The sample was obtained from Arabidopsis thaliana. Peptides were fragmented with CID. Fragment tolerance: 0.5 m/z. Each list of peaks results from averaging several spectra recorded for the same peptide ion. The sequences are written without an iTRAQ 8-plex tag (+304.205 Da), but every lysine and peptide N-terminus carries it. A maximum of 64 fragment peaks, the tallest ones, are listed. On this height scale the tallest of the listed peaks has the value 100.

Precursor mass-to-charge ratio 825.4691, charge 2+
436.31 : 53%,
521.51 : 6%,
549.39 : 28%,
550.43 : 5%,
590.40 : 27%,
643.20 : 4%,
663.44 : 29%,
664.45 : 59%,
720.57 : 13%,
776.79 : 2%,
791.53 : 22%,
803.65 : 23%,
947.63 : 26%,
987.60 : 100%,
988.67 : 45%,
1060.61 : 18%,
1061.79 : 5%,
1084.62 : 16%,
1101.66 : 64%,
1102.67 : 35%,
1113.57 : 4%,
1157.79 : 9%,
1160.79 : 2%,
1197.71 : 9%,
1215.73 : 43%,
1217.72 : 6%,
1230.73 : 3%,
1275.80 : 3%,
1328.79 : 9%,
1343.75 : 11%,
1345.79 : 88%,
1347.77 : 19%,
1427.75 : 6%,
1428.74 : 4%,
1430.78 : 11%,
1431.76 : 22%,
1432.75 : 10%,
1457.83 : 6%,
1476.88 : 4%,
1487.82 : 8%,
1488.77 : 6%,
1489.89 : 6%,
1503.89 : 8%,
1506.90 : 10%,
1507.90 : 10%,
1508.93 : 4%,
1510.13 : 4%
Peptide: MLNGVQLGGTTVR
Certainty: high
PTMs: only the fixed ones; Monoisotopic mass: 1648.9237 Da; Explained intensity: 56%; Source protein: Polyadenylate-binding protein RBP45B (RBP45B, Q9SAB3); Protein positions: 315-327; Organism: Arabidopsis thaliana; Residues whose order the peaks leave open: V5-Q6, G8-T10, T11-R13
Fragment assignments:
436.31 : 53% (b1),
521.51 : 6% (a2),
549.39 : 28% (b2),
550.43 : 5% (b2 M+1),
590.40 : 27% (y6),
643.20 : 4% (n/a),
663.44 : 29% (b3),
664.45 : 59% (n/a),
720.57 : 13% (b4),
776.79 : 2% (n/a),
791.53 : 22% (a5),
803.65 : 23% (n/a),
947.63 : 26% (b6),
987.60 : 100% (y10),
988.67 : 45% (y10 M+1),
1060.61 : 18% (b7),
1061.79 : 5% (b7 M+1),
1084.62 : 16% (y11-NH3),
1101.66 : 64% (y11),
1102.67 : 35% (y11 M+1),
1113.57 : 4% (n/a),
1157.79 : 9% (n/a),
1160.79 : 2% (n/a),
1197.71 : 9% (y12-NH3),
1215.73 : 43% (n/a),
1217.72 : 6% (n/a),
1230.73 : 3% (n/a),
1275.80 : 3% (b10),
1328.79 : 9% (n/a),
1343.75 : 11% (n/a),
1345.79 : 88% (n/a),
1347.77 : 19% (n/a),
1427.75 : 6% (n/a),
1428.74 : 4% (n/a),
1430.78 : 11% (n/a),
1431.76 : 22% (n/a),
1432.75 : 10% (n/a),
1457.83 : 6% (b12-H2O),
1476.88 : 4% (n/a),
1487.82 : 8% (n/a),
1488.77 : 6% (n/a),
1489.89 : 6% (n/a),
1503.89 : 8% (n/a),
1506.90 : 10% (n/a),
1507.90 : 10% (n/a),
1508.93 : 4% (n/a),
1510.13 : 4% (n/a)